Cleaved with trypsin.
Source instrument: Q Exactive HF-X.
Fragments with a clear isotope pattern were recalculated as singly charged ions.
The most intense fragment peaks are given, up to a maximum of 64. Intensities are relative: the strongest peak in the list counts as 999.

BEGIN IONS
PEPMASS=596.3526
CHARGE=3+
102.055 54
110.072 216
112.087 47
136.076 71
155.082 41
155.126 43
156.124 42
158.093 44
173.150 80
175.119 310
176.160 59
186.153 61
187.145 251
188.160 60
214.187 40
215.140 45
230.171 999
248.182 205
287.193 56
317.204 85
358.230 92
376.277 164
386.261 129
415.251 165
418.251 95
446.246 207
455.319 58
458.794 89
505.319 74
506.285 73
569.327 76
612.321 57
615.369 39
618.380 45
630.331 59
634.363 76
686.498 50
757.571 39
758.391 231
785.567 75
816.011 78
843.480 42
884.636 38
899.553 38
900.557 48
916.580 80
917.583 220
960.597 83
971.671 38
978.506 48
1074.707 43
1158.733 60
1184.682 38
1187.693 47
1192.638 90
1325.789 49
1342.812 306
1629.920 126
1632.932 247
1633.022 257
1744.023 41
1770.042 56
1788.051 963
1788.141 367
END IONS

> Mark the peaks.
[(175.119, "y1"), (916.580, "y6"), (458.794, "y6++"), (317.204, "b1"), (446.246, "b2"), (630.331, "b4"), (758.391, "b6"), (1325.789, "b9"), (158.093, "y1-NH3"), (899.553, "y6-NH3"), (612.321, "b4-H2O"), (418.251, "a2"), (102.055, "Imm-E"), (112.087, "Imm-R-NH3"), (230.171, "whole tag")]

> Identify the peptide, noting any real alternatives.
1. (+229.16)-SEPSAGIPK(+229.16)VTSR, 0.99

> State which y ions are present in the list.
y1 and y6.